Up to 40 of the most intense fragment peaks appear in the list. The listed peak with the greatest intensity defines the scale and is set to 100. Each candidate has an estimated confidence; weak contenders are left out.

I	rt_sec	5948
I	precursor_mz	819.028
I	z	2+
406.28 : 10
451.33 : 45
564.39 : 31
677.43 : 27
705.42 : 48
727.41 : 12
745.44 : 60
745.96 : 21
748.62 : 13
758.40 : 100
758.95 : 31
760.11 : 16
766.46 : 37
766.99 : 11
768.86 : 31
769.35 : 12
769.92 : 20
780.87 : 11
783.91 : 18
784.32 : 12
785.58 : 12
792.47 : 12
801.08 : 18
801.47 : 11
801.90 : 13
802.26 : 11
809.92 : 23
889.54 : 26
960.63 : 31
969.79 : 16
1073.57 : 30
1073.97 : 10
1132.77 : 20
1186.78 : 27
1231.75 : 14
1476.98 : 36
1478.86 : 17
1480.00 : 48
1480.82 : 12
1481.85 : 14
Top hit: [TMTpro]-TVAEIAALLK[TMTpro] (secure, 99%)
Calculated mass: 1636.0420 Da | Explained intensity: 36% | Cleavages seen: 7 of 9 | Order not shown by the fragments: A3-E4, I5-A6
Peak labels:
406.28 b1
451.33 y1
564.39 y2
677.43 y3 or a4
705.42 b4
748.62 y4
809.92 precursor-H2O++
889.54 b6
960.63 b7
1073.57 b8
1132.77 y8
1186.78 b9
1231.75 y9

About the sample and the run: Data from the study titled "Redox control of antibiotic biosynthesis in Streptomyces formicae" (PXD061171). This sample is of Streptomyces formicae origin. Experimental condition: material: whole-cell biomass; medium: SFM agar; time: 5 days growth. The sample was digested using trypsin. Spectra were recorded on Orbitrap Eclipse using CID fragmentation. Fragment masses are of low resolution, good to about 0.5 m/z.